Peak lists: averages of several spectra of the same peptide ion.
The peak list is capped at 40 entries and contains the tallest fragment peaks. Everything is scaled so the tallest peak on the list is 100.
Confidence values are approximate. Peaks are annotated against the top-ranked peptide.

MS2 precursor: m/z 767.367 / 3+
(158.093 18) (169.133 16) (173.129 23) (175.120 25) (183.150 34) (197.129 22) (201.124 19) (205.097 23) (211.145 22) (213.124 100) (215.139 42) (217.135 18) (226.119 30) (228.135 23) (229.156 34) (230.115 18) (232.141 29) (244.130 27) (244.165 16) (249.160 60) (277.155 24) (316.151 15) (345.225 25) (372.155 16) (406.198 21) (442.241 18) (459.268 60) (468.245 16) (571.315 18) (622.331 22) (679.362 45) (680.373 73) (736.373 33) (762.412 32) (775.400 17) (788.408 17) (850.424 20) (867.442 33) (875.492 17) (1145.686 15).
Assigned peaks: 249.160 -> a2, 459.268 -> y4, 736.373 -> y7, 232.141 -> y2, 175.120 -> y1, 345.225 -> y3, 277.155 -> b2, 622.331 -> y5, 406.198 -> b3, 850.424 -> y8, 158.093 -> y1-NH3, 442.241 -> y4-NH3
Top hit: LYELC(+57.02)EIGEELTNGGYNIGR 99%
PTMs: carbamidomethylation on C5
Molecular formula: C99H154N26O35S
Explained intensity: 31%
Bond coverage: 9 of 19

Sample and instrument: Organism of origin: Escherichia coli. Fragmentation method: HCD.